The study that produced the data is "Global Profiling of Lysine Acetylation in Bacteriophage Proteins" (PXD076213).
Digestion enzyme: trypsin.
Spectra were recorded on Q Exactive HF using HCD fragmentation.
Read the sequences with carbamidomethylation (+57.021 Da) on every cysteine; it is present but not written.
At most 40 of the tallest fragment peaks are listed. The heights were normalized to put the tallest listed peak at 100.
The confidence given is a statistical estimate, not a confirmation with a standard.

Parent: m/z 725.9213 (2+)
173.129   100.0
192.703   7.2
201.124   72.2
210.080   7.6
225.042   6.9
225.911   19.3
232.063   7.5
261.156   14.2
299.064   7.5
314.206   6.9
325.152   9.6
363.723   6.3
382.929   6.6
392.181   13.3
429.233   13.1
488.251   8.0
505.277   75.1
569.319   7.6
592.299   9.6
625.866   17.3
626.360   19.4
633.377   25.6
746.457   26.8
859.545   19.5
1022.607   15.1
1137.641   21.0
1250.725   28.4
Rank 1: TVLDYLIKPFNK
Est. probability: 0.50
Next best: TVLDYLLKPFNK (0.50)
The I/L forms fit the peaks equally well.
Fragment annotation for the leading candidate:
m/z 261.156: y2
m/z 505.277: y4
m/z 633.377: y5
m/z 746.457: y6
m/z 859.545: y7
m/z 1022.607: y8
m/z 1137.641: y9
m/z 569.319: y9 2+
m/z 1250.725: y10
m/z 625.866: y10 2+
m/z 201.124: b2
m/z 314.206: b3
m/z 429.233: b4
m/z 592.299: b5
m/z 488.251: y4-NH3
m/z 173.129: a2
m/z 392.181: int. LDY